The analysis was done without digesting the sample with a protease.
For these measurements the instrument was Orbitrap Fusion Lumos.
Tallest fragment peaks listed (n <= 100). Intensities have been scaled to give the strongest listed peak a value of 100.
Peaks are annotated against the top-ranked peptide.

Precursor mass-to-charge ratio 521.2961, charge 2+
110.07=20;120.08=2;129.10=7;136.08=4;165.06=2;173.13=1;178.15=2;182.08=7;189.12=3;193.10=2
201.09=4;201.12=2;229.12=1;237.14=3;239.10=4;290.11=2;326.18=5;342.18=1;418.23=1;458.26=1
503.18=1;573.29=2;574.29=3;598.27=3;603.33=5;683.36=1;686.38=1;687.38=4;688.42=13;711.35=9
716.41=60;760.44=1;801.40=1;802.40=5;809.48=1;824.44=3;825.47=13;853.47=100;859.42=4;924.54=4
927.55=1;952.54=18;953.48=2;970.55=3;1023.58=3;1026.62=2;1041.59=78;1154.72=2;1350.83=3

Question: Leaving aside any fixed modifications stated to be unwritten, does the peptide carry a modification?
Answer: No.

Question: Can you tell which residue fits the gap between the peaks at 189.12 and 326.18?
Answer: The interval measures 137.06 and matches histidine (H), residue mass 137.06.

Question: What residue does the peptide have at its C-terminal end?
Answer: It is alanine (A).

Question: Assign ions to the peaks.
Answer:
* 189.12 = y2
* 326.18 = y3
* 603.33 = b5
* 716.41 = b6
* 853.47 = b7
* 952.54 = b8
* 418.23 = b7-H2O(2+)
* 688.42 = a6
* 825.47 = a7
* 924.54 = a8
* 1041.59 = parent
* 237.14 = internal HV
* 110.07 = immonium H
* 120.08 = immonium F

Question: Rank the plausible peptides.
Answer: RELFGIHVA
How sure: 95%
Likely co-fragmented peptide: AEHLM[+15.9949]LLEA, 2+, precursor 521.77. Ions: b2 201.09, b5 598.27, b6 711.35, b7 824.44, b8 953.48